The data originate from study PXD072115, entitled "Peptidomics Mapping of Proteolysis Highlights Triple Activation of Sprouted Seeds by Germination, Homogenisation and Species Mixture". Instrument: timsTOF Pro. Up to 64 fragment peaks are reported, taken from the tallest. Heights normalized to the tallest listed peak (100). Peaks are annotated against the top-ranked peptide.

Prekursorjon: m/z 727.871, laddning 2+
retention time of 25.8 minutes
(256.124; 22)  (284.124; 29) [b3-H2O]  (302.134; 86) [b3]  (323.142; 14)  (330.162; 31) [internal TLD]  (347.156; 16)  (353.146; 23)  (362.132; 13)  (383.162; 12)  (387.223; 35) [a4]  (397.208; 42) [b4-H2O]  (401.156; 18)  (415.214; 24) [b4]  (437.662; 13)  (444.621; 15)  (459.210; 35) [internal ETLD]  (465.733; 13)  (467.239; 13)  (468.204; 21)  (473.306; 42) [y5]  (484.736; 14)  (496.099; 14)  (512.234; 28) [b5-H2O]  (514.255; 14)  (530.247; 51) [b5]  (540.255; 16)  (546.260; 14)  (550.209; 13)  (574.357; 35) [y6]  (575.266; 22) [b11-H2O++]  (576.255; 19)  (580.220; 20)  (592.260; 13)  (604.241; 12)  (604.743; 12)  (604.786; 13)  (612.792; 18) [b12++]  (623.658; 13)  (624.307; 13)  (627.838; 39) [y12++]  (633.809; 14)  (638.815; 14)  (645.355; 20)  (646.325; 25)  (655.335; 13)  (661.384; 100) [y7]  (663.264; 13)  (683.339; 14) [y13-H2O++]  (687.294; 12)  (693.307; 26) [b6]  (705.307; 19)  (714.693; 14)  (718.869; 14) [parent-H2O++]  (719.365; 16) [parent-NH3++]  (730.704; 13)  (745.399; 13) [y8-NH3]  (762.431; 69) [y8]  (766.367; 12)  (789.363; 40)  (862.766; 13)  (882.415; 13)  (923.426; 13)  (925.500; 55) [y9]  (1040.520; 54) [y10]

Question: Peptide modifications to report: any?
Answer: No reportable modification.

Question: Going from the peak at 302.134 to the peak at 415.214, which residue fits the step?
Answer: Gap of 113.080 observed, consistent with residue mass 113.084 for leucine or isoleucine (L/I).

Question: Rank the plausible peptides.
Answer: AETLDYTSTKGGIV (99%)